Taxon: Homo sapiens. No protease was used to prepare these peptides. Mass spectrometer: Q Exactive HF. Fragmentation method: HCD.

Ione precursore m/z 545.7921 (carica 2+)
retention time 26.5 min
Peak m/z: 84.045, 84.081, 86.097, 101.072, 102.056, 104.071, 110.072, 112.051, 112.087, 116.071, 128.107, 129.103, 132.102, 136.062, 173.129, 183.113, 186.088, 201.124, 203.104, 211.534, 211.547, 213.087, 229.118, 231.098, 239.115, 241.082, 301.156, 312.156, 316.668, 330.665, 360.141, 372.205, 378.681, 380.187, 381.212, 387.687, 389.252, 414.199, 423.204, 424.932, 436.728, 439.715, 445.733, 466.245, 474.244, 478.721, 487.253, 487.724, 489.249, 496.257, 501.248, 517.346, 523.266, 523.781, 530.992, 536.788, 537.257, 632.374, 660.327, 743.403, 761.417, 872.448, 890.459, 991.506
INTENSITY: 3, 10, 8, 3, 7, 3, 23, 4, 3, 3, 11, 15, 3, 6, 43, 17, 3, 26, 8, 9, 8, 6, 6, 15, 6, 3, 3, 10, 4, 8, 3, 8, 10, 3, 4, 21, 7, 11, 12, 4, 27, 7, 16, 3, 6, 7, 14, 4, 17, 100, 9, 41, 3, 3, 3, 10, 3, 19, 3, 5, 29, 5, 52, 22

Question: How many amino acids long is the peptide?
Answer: It contains 9 residues.

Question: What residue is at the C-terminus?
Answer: L/I, leucine or isoleucine.

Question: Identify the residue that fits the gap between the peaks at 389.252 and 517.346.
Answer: Observed difference: 128.094. Matching residue: lysine (K). Residue mass: 128.095.

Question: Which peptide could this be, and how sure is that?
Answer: VTEEDKRTL - secure, 99%

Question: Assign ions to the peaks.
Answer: 132.10: y1; 389.25: y3; 517.35: y4; 632.37: y5; 761.42: y6; 381.21: y6++; 890.46: y7; 445.73: y7++; 991.51: y8; 496.26: y8++; 201.12: b2; 743.40: y6-H2O; 372.21: y6-H2O++; 872.45: y7-H2O; 436.73: y7-H2O++; 487.25: y8-H2O++; 183.11: b2-H2O; 312.16: b3-H2O; 173.13: a2; 536.79: precursor-H2O++; 203.10: internal TE-CO; 213.09: internal TE-H2O; 231.10: internal TE; 360.14: internal TEE; 84.05: E-H2O immonium; 84.08: K-NH3 immonium; 86.10: L/I immonium; 102.06: E immonium; 112.09: R-NH3 immonium